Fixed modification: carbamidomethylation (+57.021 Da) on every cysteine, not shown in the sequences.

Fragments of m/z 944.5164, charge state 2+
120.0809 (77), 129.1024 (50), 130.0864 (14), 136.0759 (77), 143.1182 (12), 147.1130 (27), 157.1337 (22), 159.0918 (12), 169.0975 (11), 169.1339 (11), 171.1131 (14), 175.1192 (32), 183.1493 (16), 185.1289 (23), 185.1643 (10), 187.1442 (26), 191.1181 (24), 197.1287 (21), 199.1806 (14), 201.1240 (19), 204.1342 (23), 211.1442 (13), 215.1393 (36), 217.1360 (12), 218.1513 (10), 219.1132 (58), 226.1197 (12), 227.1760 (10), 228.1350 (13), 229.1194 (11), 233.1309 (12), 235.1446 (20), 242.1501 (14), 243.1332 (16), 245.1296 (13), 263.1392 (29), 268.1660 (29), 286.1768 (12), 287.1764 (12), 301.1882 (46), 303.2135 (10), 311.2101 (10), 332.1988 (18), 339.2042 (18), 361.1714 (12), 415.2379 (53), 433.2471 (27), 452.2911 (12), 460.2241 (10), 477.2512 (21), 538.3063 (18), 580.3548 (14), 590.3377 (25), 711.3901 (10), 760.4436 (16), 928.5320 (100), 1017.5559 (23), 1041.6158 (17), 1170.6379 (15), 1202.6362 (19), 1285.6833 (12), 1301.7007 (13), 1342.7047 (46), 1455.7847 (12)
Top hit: FAITIGDELPAGIIQMAK (confidence 99%)
PTMs: none; Elemental formula: C86H142N20O25S; Calculated monoisotopic mass: 1887.0176 Da; Mass error: +0.4 ppm; Cleavages seen: 12 of 17; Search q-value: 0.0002
Assignments: {"147.11": "y1", "218.15": "y2", "477.25": "y4", "590.34": "y5", "760.44": "y7", "928.53": "y9", "1041.62": "y10", "1285.68": "y12", "1342.70": "y13", "1455.78": "y14", "219.11": "b2", "332.20": "b3", "433.25": "b4", "129.10": "y1-18", "130.09": "y1-17", "201.12": "y2-17", "460.22": "y4-17", "415.24": "b4-18", "191.12": "a2", "143.12": "int IG-28", "157.13": "int AI-28", "169.10": "int PA", "171.11": "int IG", "183.15": "int LP-28", "185.13": "int AI", "187.14": "int IT-28", "197.13": "int IT-18", "199.18": "int II-28", "211.14": "int LP", "215.14": "int IT", "226.12": "int PAG", "227.18": "int II", "242.15": "int IQ", "243.13": "int EL", "268.17": "int AIT-18", "286.18": "int AIT", "339.20": "int LPAG", "452.29": "int PAGII", "120.08": "immonium F"}

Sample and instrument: Digest: trypsin. The instrument in this experiment was Q Exactive HF; ions were fragmented by HCD.